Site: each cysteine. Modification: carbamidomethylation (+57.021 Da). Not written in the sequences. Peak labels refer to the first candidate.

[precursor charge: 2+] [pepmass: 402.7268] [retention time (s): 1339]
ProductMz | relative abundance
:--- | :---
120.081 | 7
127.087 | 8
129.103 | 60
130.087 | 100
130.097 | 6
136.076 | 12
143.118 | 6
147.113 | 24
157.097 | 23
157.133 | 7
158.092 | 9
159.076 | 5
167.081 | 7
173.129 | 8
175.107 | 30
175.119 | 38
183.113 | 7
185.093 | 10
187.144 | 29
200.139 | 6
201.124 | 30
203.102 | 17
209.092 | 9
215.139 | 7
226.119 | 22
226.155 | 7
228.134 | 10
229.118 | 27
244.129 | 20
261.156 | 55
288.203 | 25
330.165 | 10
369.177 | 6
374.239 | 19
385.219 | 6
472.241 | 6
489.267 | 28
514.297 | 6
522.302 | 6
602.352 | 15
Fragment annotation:
147.113	y1 +K
261.156	y2 +N
374.239	y3 +I
489.267	y4 +D
602.352	y5 +I
203.102	b2 +TT
129.103	y1-H2O
130.087	y1-NH3
244.129	y2-NH3
472.241	y4-NH3
185.093	b2-H2O
175.107	a2
187.144	internal-TI-CO
200.139	internal-IN-CO
201.124	internal-ID-CO
215.139	internal-TI
228.134	internal-IN
229.118	internal-ID
330.165	internal-TID
Call: TTIDINK
Conf.: almost certain, 99%
Modified residues: none
Precursor error: +0.2 ppm
Cleavages seen: 5 of 6
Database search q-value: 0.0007

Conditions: The study's record names Candida albicans and Proteus mirabilis HI4320. Conditions of this sample: strain: HI4320; medium: KBM cell culture medium; treatment: none (unconditioned medium); time: 5 h. Proteolytic enzyme: trypsin. The instrument was Q Exactive HF.